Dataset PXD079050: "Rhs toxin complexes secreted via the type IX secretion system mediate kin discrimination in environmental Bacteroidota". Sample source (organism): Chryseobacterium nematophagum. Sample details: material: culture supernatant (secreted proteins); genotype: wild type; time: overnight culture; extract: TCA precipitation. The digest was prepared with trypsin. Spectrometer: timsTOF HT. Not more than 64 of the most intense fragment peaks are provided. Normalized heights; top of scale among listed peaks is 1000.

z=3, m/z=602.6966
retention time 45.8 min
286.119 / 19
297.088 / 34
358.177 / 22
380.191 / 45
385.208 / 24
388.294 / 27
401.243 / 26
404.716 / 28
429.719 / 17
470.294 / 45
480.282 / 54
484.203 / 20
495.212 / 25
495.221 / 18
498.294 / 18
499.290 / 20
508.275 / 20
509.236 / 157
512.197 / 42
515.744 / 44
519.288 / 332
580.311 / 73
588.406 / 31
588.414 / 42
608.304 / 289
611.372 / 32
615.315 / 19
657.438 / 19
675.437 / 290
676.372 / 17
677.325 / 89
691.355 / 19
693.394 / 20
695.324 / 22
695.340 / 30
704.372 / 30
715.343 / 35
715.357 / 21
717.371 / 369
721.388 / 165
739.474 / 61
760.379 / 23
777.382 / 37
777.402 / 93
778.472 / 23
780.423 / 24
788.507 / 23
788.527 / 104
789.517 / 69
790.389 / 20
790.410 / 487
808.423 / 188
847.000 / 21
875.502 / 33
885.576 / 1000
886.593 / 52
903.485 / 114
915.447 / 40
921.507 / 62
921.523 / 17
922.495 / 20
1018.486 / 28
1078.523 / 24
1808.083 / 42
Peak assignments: y3 = 388.294, y5 = 588.406, y6 = 675.437, y7 = 788.527, y8 = 885.576, y14++ = 778.472, y15++ = 847.000, b3 = 380.191, b4 = 509.236, b5 = 608.304, b6 = 721.388, b7 = 808.423, b7++ = 404.716, b8 = 921.507, y6-H2O = 657.438, b7-H2O = 790.410, b8-H2O = 903.485, a5 = 580.311, a6 = 693.394, a7 = 780.423, int. PISS = 385.208, int. ISSI = 401.243, int. HEEV = 495.221, int. PISSI = 498.294
Likeliest peptide: IHEEVLSLPISSIIKK 0.99
Monoisotopic mass: 1805.0662 Da | Explained intensity: 62% | Backbone bonds with an ion: 12 of 15 | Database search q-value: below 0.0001 | Source protein: DegT/DnrJ/EryC1/StrS family aminotransferase (D1632_03530, A0A3M7LEC1) | Observed mass: 1805.068 Da | Order not shown by the fragments: S12-I13, I14-K16